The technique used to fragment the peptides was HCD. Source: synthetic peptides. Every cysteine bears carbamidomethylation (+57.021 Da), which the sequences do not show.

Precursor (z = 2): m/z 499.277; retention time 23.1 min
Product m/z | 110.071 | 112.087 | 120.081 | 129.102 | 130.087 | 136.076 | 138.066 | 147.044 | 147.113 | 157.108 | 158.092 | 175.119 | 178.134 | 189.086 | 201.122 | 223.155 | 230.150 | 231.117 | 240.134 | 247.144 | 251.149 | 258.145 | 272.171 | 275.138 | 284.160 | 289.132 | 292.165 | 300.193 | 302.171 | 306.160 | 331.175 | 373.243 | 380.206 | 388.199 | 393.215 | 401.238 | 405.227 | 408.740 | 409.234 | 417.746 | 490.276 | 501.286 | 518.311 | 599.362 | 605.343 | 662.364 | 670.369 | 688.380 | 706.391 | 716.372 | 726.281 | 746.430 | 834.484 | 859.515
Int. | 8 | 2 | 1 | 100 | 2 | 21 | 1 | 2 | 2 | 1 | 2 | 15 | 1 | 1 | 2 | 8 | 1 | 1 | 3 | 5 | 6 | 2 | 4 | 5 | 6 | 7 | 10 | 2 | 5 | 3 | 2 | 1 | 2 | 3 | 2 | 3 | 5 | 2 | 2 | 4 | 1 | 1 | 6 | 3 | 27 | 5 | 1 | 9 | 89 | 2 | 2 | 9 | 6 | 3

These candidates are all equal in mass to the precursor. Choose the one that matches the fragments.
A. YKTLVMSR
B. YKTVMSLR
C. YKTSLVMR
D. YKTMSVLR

YKTSLVMR, listed as C. Counting the matched b and y ions gives 7 for A, 7 for B, 10 for C and 7 for D.

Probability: 99%
Assignments: 175.119 [y1+] | 306.160 [y2+] | 405.227 [y3+] | 518.311 [y4+] | 605.343 [y5+] | 706.391 [y6+] | 834.484 [y7+] | 417.746 [y7++] | 292.165 [b2+] | 393.215 [b3+] | 157.108 [y1-H2O+] | 158.092 [y1-NH3+] | 289.132 [y2-NH3+] | 388.199 [y3-NH3+] | 501.286 [y4-NH3+] | 688.380 [y6-H2O+] | 408.740 [y7-H2O++] | 409.234 [y7-NH3++] | 275.138 [b2-NH3+] | 490.276 [precursor-H2O++] | 189.086 [internal-TS] | 201.122 [internal-SL] | 230.150 [internal-KT] | 231.117 [internal-VM] | 284.160 [internal-TSL-H2O] | 300.193 [internal-SLV] | 302.171 [internal-TSL] | 401.238 [internal-TSLV] | 112.087 [imm R-NH3] | 136.076 [imm Y]